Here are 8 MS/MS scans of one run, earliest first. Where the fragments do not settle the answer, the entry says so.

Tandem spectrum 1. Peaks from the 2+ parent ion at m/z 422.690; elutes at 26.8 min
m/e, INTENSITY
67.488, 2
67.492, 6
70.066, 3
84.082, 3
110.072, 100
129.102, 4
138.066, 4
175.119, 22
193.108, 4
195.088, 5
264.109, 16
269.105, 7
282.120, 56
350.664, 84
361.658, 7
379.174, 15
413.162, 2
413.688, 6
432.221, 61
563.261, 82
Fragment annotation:
mz,ion
175.12,y1 +R
432.22,y4 +GAE
563.26,y5 +M
350.66,y6²⁺ +H
379.17,y7²⁺ +G
282.12,b3 +SGH
413.16,b4 +M
264.11,b3-H2O
413.69,p-H2O²⁺
195.09,int. GH
269.11,int. HM
110.07,imm(H)
Hits:
1. SGHMGAER, probability 0.99
PTMs: none | Theoretical neutral mass: 843.3657 Da | Peptide ends: one end was not made by the enzyme

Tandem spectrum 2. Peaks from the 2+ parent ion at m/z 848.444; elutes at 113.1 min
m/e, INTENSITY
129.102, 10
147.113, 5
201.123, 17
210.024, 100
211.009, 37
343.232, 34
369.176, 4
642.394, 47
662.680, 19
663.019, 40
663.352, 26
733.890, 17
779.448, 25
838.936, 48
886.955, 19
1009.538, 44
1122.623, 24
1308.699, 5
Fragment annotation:
mz,ion
147.11,y1 +K
642.39,y5
779.45,y6 +H
1009.54,y8 +TE
1122.62,y9 +L
1308.70,y10 +W
733.89,y12²⁺ +GT
129.10,y1-H2O
369.18,b4-H2O
201.12,a2
838.94,p-H2O²⁺
Hits:
1. EVGTWLTEHPRIEK via the M+1 peak, probability 0.99
PTMs: none | Theoretical neutral mass: 1693.8788 Da

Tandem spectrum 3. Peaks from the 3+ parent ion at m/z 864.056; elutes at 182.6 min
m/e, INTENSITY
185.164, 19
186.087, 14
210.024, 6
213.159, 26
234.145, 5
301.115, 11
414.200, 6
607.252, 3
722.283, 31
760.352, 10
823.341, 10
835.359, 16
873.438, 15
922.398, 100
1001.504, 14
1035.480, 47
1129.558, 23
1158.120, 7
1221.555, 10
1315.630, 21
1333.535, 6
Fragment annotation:
mz,ion
234.15,y2 +SK
607.25,y5 +DEE
722.28,y6 +D
835.36,y7 +I
922.40,y8 +S
1035.48,y9 +I
1221.56,y10 +W
213.16,b2 +IV
185.16,a2
Hits:
1. IVMSC[Carbamidomethyl]M[Oxidation]TPASDGTWISIDDEESK via the M+2 peak, probability 0.50
2. IVM[Oxidation]SC[Carbamidomethyl]MTPASDGTWISIDDEESK via the M+2 peak, probability 0.40
The fragments leave the site open.

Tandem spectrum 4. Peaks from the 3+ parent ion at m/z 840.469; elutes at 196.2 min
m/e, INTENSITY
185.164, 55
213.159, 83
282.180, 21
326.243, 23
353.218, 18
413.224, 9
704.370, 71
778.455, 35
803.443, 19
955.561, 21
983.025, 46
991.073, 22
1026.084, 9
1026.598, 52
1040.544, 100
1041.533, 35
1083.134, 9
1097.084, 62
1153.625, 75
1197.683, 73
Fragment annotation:
mz,ion
413.22,y3 +HTR
983.03,y18²⁺
1040.54,y19²⁺ +D
1097.08,y20²⁺ +L
1153.63,y21²⁺ +L
213.16,b2 +LV
326.24,b3 +L
185.16,a2
Hits:
1. LVLLDGQEVALRADTLVIADHTR via the M+1 peak, probability 0.60

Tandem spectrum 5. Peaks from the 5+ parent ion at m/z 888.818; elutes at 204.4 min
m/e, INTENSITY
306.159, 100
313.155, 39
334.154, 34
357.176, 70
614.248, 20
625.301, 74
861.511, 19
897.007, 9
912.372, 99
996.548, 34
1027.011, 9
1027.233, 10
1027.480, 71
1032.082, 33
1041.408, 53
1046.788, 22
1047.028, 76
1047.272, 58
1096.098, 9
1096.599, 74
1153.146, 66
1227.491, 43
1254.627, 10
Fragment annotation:
mz,ion
625.30,y5
313.16,y5²⁺
912.37,y8 +GDD
1041.41,y9 +E
1227.49,y10 +W
614.25,y10²⁺
334.15,b2 +WF
306.16,a2
357.18,int. DQL
Hits:
1. WFADGTLNVSSNC[Carbamidomethyl]LDRHLEERGDQLAIIWEGDDPSEHR via the M+2 peak, probability 0.55

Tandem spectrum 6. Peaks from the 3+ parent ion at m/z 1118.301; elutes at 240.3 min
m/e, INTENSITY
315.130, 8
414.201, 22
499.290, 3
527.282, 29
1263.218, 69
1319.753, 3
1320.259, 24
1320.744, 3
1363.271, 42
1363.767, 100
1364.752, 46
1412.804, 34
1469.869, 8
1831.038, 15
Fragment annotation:
mz,ion
1363.77,y12
1831.04,y16
1263.22,y23²⁺
1319.75,y24²⁺ +L
1363.27,y25²⁺ +S
1412.80,y26²⁺ +V
414.20,b5
527.28,b6 +I
499.29,a6
315.13,int. AAGD
1320.26,y24²⁺+i
Hits:
1. VAAGDIVSLPVQLSVAPEKLPSTTNEITFILK via the M+2 peak, probability 0.60

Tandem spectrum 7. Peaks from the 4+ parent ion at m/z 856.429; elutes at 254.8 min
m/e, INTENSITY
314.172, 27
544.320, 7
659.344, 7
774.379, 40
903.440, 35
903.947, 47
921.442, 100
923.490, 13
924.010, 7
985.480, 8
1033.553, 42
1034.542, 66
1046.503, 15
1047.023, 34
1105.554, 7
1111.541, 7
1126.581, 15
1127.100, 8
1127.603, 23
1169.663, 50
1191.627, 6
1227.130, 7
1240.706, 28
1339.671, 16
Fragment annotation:
mz,ion
544.32,y5
659.34,y6 +D
774.38,y7 +D
921.44,y8 +F
1034.54,y9 +L
1105.55,y10 +A
903.44,y17²⁺
1111.54,b10
1339.67,b12 +VE
314.17,int. EAL
903.95,y17²⁺+i
Hits:
1. WLAQQAENLGVEIYPGFAAQEALFDDNGVVR via the M+2 peak, probability 0.90
PTMs: none | Theoretical neutral mass: 3419.6786 Da

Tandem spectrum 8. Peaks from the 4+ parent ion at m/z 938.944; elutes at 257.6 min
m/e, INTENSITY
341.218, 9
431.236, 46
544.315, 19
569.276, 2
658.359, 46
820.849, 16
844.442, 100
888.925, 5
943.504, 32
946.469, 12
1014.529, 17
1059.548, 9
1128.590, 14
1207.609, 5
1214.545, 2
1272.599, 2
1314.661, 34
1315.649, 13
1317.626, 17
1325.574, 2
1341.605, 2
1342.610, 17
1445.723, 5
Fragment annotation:
mz,ion
431.24,y4
544.32,y5 +L
658.36,y6 +N
844.44,y7 +W
943.50,y8 +V
1014.53,y9 +A
1315.65,y12 +GED
1272.60,b11
Hits:
1. IVDPEDRNTTMLFGDAATATWMGEDAVWNLGQAR via the M+1 peak, probability 0.60

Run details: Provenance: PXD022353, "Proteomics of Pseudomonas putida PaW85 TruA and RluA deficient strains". Organism of origin: Pseudomonas putida KT2440. Digested with trypsin. Spectrometer: LTQ Orbitrap XL.